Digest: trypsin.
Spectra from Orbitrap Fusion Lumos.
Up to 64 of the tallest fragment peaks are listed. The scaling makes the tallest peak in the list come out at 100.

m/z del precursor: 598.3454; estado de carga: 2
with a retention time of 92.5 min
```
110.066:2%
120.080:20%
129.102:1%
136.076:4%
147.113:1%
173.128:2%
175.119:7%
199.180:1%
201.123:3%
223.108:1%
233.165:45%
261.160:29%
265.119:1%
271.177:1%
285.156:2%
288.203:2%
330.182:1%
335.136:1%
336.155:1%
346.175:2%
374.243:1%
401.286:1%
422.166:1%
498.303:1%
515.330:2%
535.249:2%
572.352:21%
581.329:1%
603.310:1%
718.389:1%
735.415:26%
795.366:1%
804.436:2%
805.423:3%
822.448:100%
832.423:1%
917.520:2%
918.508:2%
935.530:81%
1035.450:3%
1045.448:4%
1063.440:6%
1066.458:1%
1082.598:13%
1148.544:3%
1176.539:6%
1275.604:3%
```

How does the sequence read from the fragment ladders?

For precursor m/z 598.3454 and charge 2+: neutral mass 1194.676 Da.

y series, C-terminal residue first, counted from water plus a proton (19.018):
y1 175.119: +156.101 = R
y2 288.203: +113.084 = L/I
y3 401.286: +113.083 = L/I
y4 515.330: +114.044 = N
y5 572.352: +57.022 = G
y6 735.415: +163.063 = Y
y7 822.448: +87.033 = S
y8 935.530: +113.082 = L/I
y9 1082.598: +147.068 = F
Intact peptide (MH+) less the final y ion: 113.09 = L/I

b series, N-terminal residue first, counted from a proton (1.007):
b2 261.160: +260.153 = possibly F + L/I
b3 374.243: +113.083 = L/I

The matched peptide reads LFISYGNLLR and has a calculated mass of 1194.676 Da. The ladders do not distinguish L from I.

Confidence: 99%
Fragment annotation:
175.119,y1
288.203,y2
401.286,y3
515.330,y4
572.352,y5
735.415,y6
822.448,y7
935.530,y8
1082.598,y9
261.160,b2
374.243,b3
271.177,y2-NH3
498.303,y4-NH3
718.389,y6-NH3
804.436,y7-H2O
805.423,y7-NH3
917.520,y8-H2O
918.508,y8-NH3
233.165,a2
173.128,internal IS-CO
201.123,internal IS
285.156,internal GNL
335.136,internal YGN
422.166,internal SYGN
120.080,immonium F
136.076,immonium Y